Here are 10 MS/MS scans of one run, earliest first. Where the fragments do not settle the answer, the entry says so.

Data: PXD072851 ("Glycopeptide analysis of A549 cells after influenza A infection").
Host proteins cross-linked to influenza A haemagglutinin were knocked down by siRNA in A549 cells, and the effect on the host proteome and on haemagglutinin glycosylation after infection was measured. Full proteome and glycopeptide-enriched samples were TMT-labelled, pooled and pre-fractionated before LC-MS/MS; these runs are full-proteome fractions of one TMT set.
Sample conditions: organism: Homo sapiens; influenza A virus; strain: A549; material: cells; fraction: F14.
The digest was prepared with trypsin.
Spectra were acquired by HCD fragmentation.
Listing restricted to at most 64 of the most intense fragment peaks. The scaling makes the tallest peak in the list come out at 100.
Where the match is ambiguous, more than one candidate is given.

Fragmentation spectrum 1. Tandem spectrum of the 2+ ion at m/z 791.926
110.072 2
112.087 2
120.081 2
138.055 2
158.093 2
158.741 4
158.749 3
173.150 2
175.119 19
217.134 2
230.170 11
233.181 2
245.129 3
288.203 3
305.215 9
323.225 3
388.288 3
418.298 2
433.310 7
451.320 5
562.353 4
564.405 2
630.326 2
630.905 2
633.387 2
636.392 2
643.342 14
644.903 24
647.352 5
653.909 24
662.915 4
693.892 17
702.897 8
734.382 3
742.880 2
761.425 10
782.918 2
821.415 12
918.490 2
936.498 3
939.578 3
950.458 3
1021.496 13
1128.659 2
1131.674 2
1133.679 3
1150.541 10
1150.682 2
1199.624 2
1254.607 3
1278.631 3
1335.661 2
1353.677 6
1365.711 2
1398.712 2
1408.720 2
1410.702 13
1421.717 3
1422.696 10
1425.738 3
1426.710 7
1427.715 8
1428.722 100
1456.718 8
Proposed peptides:
1. (tmtpro)-KEAESSPFVER: 70%
2. K(tmtpro)EAESSPFVER: 25%
Same sequence; the site is what is uncertain.
From protein: Endoplasmin (HSP90B1, P14625) | Organism: Homo sapiens
Explained peaks for the leading candidate:
- y1, 175.119
- y9, 1021.496
- y7, 821.415
- y10, 1150.541
- whole tag, 305.215
- b1, 433.310
- y5, 647.352
- b2, 562.353
- b6, 936.498
- y8, 950.458
- y6, 734.382
- y5-NH3, 630.326
- b6-H2O, 918.490
- b3, 633.387
- y1-NH3, 158.093
- immonium R-NH3, 112.087
- immonium F, 120.081
- b10, 1408.720
- precursor-H2O^2, 782.918

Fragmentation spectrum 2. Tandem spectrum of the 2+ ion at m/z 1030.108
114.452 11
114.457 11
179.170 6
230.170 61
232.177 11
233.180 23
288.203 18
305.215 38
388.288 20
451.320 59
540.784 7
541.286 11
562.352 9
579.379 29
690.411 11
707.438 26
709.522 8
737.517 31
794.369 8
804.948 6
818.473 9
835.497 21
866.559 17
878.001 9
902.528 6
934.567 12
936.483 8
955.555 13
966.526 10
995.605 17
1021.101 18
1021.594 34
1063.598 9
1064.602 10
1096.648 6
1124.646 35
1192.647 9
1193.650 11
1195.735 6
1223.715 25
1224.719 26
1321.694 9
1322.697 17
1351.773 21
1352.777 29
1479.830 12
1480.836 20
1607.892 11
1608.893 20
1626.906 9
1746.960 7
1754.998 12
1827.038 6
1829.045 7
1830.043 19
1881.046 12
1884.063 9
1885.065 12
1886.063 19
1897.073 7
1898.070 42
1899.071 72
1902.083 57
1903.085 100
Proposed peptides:
1. (tmtpro)-K(tmtpro)EEEVQQQK(tmtpro) as its M+1 isotope: 99%
Modifications: a TMTpro tag on the N-terminus, a TMTpro tag on K1 and a TMTpro tag on K9 | Formula: C71[13C]21H155N17[15N]6O28 | Calculated mass: 2057.1939 Da | From protein: FAS-associated factor 2 (FAF2, Q96CS3) | Organism: Homo sapiens
Explained peaks:
- y1, 451.320
- whole tag, 305.215
- b4, 1124.646
- precursor-NH3^2 isotope, 1021.594
- b1, 737.517
- y2, 579.379
- b6 isotope, 1352.777
- y3, 707.438
- b5 isotope, 1224.719
- b5, 1223.715
- b6, 1351.773
- y4, 835.497
- b7 isotope, 1480.836
- b8 isotope, 1608.893
- precursor-NH3^2, 1021.101
- b3, 995.605
- b2, 866.559
- y8 isotope, 1322.697
- y5, 934.567
- b7, 1479.830
- y7 isotope, 1193.650
- b8, 1607.892
- y3-NH3, 690.411
- y7, 1192.647
- y4-NH3, 818.473
- y2-NH3, 562.352
- y8, 1321.694
- a1, 709.522
- a4, 1096.648

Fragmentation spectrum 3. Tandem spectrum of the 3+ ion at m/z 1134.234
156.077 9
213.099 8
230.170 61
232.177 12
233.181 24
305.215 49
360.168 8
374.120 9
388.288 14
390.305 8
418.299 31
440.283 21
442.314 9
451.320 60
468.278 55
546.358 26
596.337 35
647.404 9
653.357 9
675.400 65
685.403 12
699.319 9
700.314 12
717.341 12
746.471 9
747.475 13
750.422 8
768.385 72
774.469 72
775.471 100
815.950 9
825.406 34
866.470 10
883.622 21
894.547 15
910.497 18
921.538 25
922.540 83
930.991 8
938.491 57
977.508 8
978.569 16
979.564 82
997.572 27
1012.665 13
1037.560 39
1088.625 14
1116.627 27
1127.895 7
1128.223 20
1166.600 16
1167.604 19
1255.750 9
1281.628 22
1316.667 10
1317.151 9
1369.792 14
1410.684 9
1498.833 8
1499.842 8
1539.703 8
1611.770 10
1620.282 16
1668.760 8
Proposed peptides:
1. (tmtpro)-YQGDGIVEDEEETMENNEEK(tmtpro)K(tmtpro) as its M+2 isotope: 99%
Modifications: a TMTpro tag on the N-terminus, a TMTpro tag on K20 and a TMTpro tag on K21 | Formula: C125[13C]21H231N29[15N]6O54S | Calculated mass: 3397.6653 Da | From protein: Bcl-2-associated transcription factor 1 (BCLAF1, Q9NYF8) | Organism: Homo sapiens
Explained peaks:
- b4, 768.385
- y1, 451.320
- b6, 938.491
- b1, 468.278
- whole tag, 305.215
- b7, 1037.560
- b2, 596.337
- b5, 825.406
- b9, 1281.628
- y2, 883.622
- a1, 440.283
- precursor-NH3^3 isotope, 1128.223
- b8 isotope, 1167.604
- a6, 910.497
- b8, 1166.600
- y6, 1369.792
- y3, 1012.665
- y6^2, 685.403
- y2^2, 442.314
- y5, 1255.750
- b3, 653.357
- int EDE, 374.120
- b11, 1539.703
- y7 isotope, 1499.842
- b12, 1668.760
- y7, 1498.833
- precursor-NH3^3, 1127.895

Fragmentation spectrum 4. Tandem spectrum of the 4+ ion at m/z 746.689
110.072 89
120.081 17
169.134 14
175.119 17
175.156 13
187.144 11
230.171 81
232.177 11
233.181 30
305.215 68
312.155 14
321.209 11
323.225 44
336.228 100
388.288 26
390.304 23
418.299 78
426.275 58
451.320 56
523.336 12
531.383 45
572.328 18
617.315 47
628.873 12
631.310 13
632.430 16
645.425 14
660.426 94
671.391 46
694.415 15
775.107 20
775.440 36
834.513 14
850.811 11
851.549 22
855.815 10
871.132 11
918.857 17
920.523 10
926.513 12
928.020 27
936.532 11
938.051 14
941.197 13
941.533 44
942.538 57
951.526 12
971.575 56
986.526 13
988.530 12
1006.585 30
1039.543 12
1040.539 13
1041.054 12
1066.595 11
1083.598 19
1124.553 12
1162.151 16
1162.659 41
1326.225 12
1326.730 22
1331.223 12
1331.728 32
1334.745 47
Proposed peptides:
1. (tmtpro)-LLEPVDHGK(tmtpro)IEYEPFRK(tmtpro) as its M+1 isotope: 99%
Modifications: a TMTpro tag on the N-terminus, a TMTpro tag on K9 and a TMTpro tag on K17 | Formula: C120[13C]21H223N27[15N]6O36 | Calculated mass: 2981.7160 Da | From protein: Probable ATP-dependent RNA helicase DDX46 (DDX46, Q7L014) | Organism: Homo sapiens
Explained peaks:
- b3, 660.426
- immonium H, 110.072
- b1, 418.299
- whole tag, 305.215
- y4^2, 426.275
- b6, 971.575
- y1, 451.320
- y11^3, 671.391
- b2, 531.383
- y14^2 isotope, 1162.659
- y14^3 isotope, 775.440
- y11^2, 1006.585
- a1, 390.304
- y4, 851.549
- y14^3, 775.107
- y6^2, 572.328
- immonium F, 120.081
- y14^2, 1162.151
- a3, 632.430
- y4-NH3, 834.513
- int PVD, 312.155
- y10^2, 938.051
- b13^2, 1066.595
- y16^3, 855.815

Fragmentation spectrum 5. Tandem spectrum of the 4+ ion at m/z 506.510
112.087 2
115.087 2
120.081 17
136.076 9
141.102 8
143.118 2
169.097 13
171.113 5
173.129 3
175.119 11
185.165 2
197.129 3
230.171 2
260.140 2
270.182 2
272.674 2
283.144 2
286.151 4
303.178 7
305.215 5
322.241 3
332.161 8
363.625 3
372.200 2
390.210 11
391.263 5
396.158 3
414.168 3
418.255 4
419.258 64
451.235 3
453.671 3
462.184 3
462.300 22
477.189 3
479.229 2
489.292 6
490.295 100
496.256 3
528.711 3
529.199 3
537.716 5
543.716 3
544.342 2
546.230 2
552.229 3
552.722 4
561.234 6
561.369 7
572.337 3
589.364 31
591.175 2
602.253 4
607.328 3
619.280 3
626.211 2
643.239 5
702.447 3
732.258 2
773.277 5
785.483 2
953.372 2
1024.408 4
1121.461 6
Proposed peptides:
1. (tmtpro)-NAVITVPAYFNDSQR with an aluminium ion in place of three protons (+23.958 Da) (unlocalised): 90%
Explained peaks:
- b2, 490.295
- b1, 419.258
- b3, 589.364
- a2, 462.300
- immonium F, 120.081
- int PA, 169.097
- y1, 175.119
- y3, 390.210
- immonium Y, 136.076
- int PA-CO, 141.102
- int PAY, 332.161
- a3, 561.369
- y2, 303.178
- y9^2, 561.234
- y9, 1121.461
- a1, 391.263
- int AV, 171.113
- y6-NH3, 773.277
- whole tag, 305.215
- y5, 643.239
- y9-NH3^2, 552.722
- y8, 1024.408
- y10-NH3^2, 602.253
- y2-NH3, 286.151
- y4, 529.199
- int VP, 197.129
- y7^2, 477.189
- y9-H2O^2, 552.229
- b4, 702.447
- b3-NH3, 572.337
- y3-H2O, 372.200
- y5-NH3, 626.211
- int AV-CO, 143.118
- int PAYF, 479.229
- y7, 953.372
- b5-H2O, 785.483
- int PAYFND(al), 732.258
- immonium R-NH3, 112.087

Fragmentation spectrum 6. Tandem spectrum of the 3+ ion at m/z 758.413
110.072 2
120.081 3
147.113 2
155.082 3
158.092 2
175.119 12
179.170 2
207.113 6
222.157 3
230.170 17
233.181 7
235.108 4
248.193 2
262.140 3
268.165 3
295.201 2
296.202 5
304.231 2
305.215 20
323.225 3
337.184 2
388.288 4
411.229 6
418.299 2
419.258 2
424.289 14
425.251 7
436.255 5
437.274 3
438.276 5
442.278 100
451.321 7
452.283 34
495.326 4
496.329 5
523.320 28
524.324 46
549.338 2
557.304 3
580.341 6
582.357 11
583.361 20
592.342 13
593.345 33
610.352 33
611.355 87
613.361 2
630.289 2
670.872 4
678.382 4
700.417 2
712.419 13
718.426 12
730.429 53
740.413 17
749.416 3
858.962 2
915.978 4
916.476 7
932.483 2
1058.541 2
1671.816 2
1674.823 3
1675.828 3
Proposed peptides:
1. (tmtpro)-MLEK(tmtpro)DDFLDDPGLR as its M+1 isotope: 99%
Modifications: a TMTpro tag on the N-terminus and a TMTpro tag on K4 | Formula: C88[13C]14H164N20[15N]4O31S | Calculated mass: 2271.2066 Da | From protein: DNA-directed RNA polymerase III subunit RPC4 (POLR3D, P05423) | Organism: Homo sapiens
Explained peaks:
- y4, 442.278
- whole tag, 305.215
- y1, 175.119
- y4-NH3, 425.251
- b10^2 isotope, 916.476
- b1, 436.255
- b6^2, 670.872
- b3, 678.382
- b10^2, 915.978
- immonium F, 120.081
- y5, 557.304
- int PGL, 268.165
- y1-NH3, 158.092
- y8, 932.483
- b2, 549.338
- b5^2, 613.361

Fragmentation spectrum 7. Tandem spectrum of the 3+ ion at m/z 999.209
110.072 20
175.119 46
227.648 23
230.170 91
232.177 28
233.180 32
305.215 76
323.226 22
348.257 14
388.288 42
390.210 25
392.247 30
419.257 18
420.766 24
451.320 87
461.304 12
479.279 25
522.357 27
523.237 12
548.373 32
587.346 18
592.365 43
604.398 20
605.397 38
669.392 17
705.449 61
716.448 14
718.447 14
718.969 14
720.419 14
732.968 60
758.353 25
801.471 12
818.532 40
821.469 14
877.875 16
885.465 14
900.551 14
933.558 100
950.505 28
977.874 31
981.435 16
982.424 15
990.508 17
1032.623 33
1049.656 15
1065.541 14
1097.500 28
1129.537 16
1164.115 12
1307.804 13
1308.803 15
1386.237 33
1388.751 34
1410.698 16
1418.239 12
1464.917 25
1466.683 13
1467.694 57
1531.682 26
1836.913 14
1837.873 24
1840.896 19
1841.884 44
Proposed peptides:
1. (tmtpro)-SSILLDVK(tmtpro)PW(kyn)DDETDM(ox)AK(tmtpro): 85%
Modifications: a TMTpro tag on the N-terminus, a TMTpro tag on K8, oxidation to kynurenine on W10, oxidation on M16 and a TMTpro tag on K18 | Formula: C113[13C]21H218N24[15N]6O43S | Calculated mass: 2994.6041 Da | From protein: Elongation factor 1-beta (EEF1B2, P24534) | Organism: Homo sapiens
Explained peaks:
- b6, 933.558
- y1, 451.320
- whole tag, 305.215
- b4, 705.449
- b8^2, 732.968
- y10-CH4SO, 1467.694
- b3, 592.365
- b5, 818.532
- y3-CH4SO, 605.397
- b7, 1032.623
- precursor-CH4SO^3, 977.874
- b1, 392.247
- y2, 522.357
- y10, 1531.682
- b8, 1464.917
- b2, 479.279
- y3, 669.392
- y7, 1129.537
- y4-CH4SO, 720.419
- y5, 885.465
- y5-CH4SO, 821.469
- y7-CH4SO, 1065.541
- b15^2, 1164.115

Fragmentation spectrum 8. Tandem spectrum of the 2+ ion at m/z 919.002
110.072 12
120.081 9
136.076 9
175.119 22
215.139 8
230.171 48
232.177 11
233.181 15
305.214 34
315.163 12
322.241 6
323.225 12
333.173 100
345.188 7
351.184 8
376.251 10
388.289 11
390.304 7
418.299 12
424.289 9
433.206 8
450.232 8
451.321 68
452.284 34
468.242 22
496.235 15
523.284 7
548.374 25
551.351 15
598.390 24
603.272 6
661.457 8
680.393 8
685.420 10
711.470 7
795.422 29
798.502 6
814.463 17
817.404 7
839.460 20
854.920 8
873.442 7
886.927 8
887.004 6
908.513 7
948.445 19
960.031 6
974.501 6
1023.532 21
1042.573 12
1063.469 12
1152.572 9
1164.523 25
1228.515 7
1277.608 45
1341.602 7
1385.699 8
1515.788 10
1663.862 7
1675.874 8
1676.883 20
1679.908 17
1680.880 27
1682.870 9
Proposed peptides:
1. (tmtpro)-FVEDLDESFK(tmtpro): 99%
Modifications: a TMTpro tag on the N-terminus and a TMTpro tag on K10 | Formula: C72[13C]14H131N13[15N]4O26 | Calculated mass: 1835.9802 Da | From protein: Protein disulfide-isomerase TMX3 (TMX3, Q96JJ7) | Organism: Homo sapiens | Cleavage: one end was not made by the enzyme
Explained peaks:
- y1, 451.321
- b1, 452.284
- whole tag, 305.214
- b4, 795.422
- y2, 598.390
- b6, 1023.532
- y4, 814.463
- b2, 551.351
- y6, 1042.573
- y3, 685.420
- b7, 1152.572
- a1, 424.289
- immonium F, 120.081
- y9, 1385.699
- b3, 680.393
- b5, 908.513

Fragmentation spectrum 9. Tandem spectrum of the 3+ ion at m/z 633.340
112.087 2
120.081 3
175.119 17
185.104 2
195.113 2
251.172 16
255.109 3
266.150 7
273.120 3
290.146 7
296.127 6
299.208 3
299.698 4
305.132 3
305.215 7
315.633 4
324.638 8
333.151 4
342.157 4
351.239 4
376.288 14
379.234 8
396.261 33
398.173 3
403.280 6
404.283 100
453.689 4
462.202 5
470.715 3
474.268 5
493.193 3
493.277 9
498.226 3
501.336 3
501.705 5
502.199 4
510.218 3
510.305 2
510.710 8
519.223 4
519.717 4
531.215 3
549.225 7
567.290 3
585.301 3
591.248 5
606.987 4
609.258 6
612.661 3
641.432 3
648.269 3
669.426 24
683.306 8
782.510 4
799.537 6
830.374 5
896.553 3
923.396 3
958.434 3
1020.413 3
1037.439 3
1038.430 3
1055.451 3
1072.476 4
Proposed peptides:
1. (tmtpro)-VPPAINQFTQALDR + an aluminium ion in place of three protons (+23.958 Da) (site open): 90%
From protein: Large ribosomal subunit protein eL8 (RPL7A, P62424) | Organism: Homo sapiens
Explained peaks:
- b1, 404.283
- b4, 669.426
- y1, 175.119
- a1, 376.288
- int PPAIN, 493.277
- int PPAI, 379.234
- int PPA, 266.150
- whole tag, 305.215
- y5-NH3, 609.258
- b5, 782.510
- immonium F, 120.081
- y5-NH3^2, 305.132
- b2, 501.336
- y4, 498.226
- a4, 641.432
- b6, 896.553
- int PP, 195.113
- immonium R-NH3, 112.087

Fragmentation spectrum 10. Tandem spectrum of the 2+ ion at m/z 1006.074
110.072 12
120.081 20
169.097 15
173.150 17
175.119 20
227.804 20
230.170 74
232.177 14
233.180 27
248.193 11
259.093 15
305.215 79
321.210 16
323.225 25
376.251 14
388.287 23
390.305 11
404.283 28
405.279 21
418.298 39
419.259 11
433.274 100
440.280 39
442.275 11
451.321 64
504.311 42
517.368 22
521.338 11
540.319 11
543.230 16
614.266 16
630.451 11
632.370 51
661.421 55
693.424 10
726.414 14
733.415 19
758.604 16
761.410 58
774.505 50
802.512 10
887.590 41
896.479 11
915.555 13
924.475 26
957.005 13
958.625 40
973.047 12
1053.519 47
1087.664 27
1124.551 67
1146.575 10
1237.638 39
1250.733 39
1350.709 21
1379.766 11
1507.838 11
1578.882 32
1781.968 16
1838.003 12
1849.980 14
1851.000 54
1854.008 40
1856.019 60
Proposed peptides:
1. (tmtpro)-QAQEYEALLN(-nh3)IK(tmtpro): 75%
Explained peaks:
- b1, 433.274
- whole tag, 305.215
- b7, 1124.551
- y1, 451.321
- b4, 761.410
- y3, 661.421
- b3, 632.370
- y4, 774.505
- b6, 1053.519
- b2, 504.311
- y5, 887.590
- y6, 958.625
- b8, 1237.638
- y8, 1250.733
- y11, 1578.882
- y7, 1087.664
- b5, 924.475
- a1, 405.279
- a4, 733.415
- y9, 1379.766
- a5, 896.479
- y10, 1507.838